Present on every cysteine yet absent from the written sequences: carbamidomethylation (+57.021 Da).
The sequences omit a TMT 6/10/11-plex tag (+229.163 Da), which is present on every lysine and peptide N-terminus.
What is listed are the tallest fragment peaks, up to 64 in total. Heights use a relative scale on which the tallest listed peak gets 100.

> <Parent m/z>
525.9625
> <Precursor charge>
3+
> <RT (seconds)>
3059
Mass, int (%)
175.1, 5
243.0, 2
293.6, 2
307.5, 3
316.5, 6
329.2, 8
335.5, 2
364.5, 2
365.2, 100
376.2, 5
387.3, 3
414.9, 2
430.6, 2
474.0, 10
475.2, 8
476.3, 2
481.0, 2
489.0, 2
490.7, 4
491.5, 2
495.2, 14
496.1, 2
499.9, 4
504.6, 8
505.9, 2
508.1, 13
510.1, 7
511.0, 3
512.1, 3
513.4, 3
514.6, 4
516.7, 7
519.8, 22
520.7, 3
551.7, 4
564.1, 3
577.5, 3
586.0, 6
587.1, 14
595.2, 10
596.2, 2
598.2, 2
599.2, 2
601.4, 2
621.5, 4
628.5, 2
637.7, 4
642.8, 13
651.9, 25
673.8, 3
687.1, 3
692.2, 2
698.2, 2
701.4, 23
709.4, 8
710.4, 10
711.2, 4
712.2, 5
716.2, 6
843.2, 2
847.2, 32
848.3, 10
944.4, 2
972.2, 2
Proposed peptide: VREDMELSLVR [0.99]
Mods: only the fixed ones | Chemical formula: C64[13C]4H119N18[15N]O21S | Calculated mass: 1574.8653 Da | Mass error: +0.2 ppm | Explained intensity: 64% | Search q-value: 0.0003 | Observed mass: 1574.866 Da | Residues the ladder does not order: R2-E3
Annotation: 175.1 (y1); 307.5 (b3²⁺); 329.2 (b1); 365.2 (b4²⁺); 430.6 (b5²⁺); 474.0 (y4); 495.2 (b6²⁺); 519.8 (precursor-H2O³⁺); 551.7 (b7²⁺); 587.1 (y5); 595.2 (b8²⁺); 642.8 (b9-H2O²⁺); 651.9 (b9²⁺); 701.4 (b10²⁺); 712.2 (b4-NH3); 716.2 (y6); 847.2 (y7); 848.3 (y7 13C)

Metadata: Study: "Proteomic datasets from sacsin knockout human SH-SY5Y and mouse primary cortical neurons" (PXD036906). The sample originates from Mus musculus. enzyme=trypsin. Peptide fragmentation: CID. Fragments were measured at unit resolution, so match them within 0.5 m/z.